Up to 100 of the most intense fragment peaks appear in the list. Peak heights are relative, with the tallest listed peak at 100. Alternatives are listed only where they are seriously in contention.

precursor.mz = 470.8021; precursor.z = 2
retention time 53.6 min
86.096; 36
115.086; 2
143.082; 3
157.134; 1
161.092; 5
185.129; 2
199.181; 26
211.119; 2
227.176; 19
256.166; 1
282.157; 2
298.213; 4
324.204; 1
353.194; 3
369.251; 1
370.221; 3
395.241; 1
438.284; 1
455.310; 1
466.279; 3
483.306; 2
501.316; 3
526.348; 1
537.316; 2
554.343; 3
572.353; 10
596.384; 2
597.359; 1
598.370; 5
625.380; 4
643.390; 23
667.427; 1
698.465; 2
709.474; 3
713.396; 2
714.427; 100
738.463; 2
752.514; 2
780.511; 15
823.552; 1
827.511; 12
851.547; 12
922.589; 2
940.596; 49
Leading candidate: LLAAARLAAA
ID confidence: 0.99
Mods: none; Chemical formula: C42H77N13O11; Mass error: +3.3 ppm; Intensity explained: 88%; Precursor neutral mass: 939.590 Da; Residues whose order the peaks leave open: none
Fragment matches: [(86.096, "imm(L/I)"), (143.082, "y2-H2O"), (157.134, "int LA-CO"), (161.092, "y2"), (185.129, "int LA"), (199.181, "a2"), (227.176, "b2"), (256.166, "int LAA"), (298.213, "b3"), (369.251, "b4"), (370.221, "int AAAR"), (501.316, "y5"), (572.353, "y6"), (596.384, "b6"), (643.390, "y7"), (709.474, "b7"), (714.427, "y8"), (752.514, "a8"), (780.511, "b8"), (823.552, "a9"), (827.511, "y9"), (851.547, "b9"), (940.596, "p")]

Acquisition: Organism: Homo sapiens. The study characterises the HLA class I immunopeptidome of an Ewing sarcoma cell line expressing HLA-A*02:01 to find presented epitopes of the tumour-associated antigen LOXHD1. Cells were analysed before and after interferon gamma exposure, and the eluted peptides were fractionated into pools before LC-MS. The sample: run type: fraction series; strain: SK-N-MC expressing HLA-A*02:01; material: cells; health: Ewing sarcoma; treatment: untreated; extract: HLA class I peptides (bb7.2 immunoprecipitation); fraction: 9. Sample preparation did not include digestion with a protease. The experiment used Orbitrap Fusion as its mass spectrometer.